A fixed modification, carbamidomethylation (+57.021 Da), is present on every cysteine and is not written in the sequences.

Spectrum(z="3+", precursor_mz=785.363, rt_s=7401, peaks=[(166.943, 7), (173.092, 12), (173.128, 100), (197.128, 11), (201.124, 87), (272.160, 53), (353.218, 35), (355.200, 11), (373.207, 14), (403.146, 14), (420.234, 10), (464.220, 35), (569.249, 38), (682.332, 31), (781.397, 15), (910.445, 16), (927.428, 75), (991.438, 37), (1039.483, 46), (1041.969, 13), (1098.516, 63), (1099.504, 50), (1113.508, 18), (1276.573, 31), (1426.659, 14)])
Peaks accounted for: 173.092 internal AT, 173.128 a2, 197.128 internal PV, 201.124 b2, 272.160 b3, 355.200 b4-H2O, 373.207 b4, 420.234 y3, 464.220 y8++, 927.428 y8, 991.438 y18++, 1041.969 y19++, 1113.508 y10, 1276.573 y11
ID: SLATPVGTGMYYADPSEGHCLK
P(correct): 90%
Competing matches: none close
Formula: C102H156N26O34S2
Bonds covered: 7 of 21
Residues whose order the peaks leave open: S1-L2, P5-Y11, A13-D14, P15-H19, C20-K22

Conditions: Sample details: organism: Thalassiosira pseudonana; strain: CCMP1335; material: whole cells; treatment: zinc added (no cobalt); time: log phase; medium: EDTA-buffered trace metal seawater medium. Digested with trypsin. Spectrometer: Q Exactive.